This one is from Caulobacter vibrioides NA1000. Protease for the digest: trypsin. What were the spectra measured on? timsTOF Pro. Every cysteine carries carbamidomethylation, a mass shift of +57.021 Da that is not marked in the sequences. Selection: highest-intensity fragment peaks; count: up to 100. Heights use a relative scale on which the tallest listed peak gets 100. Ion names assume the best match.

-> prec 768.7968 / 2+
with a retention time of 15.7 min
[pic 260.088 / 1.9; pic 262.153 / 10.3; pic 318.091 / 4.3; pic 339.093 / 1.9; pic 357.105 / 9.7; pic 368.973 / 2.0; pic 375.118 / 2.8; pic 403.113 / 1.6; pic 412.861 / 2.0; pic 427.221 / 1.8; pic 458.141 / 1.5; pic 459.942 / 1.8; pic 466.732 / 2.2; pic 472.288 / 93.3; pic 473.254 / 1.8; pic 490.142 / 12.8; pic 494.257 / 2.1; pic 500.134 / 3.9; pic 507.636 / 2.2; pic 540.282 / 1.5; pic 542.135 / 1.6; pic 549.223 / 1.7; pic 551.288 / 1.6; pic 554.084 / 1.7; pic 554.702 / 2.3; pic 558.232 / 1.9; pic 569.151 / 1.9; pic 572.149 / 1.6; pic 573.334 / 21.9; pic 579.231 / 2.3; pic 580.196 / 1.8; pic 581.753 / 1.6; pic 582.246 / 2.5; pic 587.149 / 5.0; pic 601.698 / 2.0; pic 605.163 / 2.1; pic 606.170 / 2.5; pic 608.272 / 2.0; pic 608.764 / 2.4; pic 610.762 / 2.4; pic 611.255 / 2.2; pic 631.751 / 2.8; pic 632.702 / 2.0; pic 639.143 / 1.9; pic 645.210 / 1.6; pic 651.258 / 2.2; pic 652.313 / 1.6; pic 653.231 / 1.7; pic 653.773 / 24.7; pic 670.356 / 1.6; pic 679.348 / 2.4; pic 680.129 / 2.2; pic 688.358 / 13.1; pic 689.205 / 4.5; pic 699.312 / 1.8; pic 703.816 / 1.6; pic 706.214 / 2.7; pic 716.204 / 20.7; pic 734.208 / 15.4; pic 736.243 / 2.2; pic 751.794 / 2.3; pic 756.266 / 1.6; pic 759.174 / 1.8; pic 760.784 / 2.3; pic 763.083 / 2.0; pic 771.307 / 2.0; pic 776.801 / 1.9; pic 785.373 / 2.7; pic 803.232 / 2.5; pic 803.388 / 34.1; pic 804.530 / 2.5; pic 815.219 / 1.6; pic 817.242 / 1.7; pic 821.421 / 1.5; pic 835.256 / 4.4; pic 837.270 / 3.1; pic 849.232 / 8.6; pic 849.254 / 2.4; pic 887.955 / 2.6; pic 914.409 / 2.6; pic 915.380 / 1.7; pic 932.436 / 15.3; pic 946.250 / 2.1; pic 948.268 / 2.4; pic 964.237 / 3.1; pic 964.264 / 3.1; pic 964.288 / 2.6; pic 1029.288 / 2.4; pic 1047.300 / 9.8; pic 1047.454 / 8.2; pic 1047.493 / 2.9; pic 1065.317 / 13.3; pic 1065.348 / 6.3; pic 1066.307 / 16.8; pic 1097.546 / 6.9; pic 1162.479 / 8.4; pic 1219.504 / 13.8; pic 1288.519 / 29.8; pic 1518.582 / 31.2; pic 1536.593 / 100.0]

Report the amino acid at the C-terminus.
Arginine (R).

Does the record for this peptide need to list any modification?
None to report.

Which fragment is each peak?
262.153 y2, 472.288 y4, 573.334 y5, 688.358 y6, 803.388 y7, 932.436 y8, 1047.454 y9, 1162.479 y10, 581.753 y10 2+, 1219.504 y11, 653.773 y12 2+, 318.091 b3, 375.118 b4, 490.142 b5, 605.163 b6, 734.208 b7, 849.232 b8, 964.264 b9, 1065.317 b10, 670.356 y6-H2O, 785.373 y7-H2O, 914.409 y8-H2O, 1288.519 y12-H2O, 357.105 b4-H2O, 587.149 b6-H2O, 716.204 b7-H2O, 946.250 b9-H2O, 1047.300 b10-H2O, 706.214 a7, 1536.593 precursor, 260.088 internal-DSG, 427.221 internal-DTPI

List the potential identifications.
1) DDSGDDEDDTPISR - 99%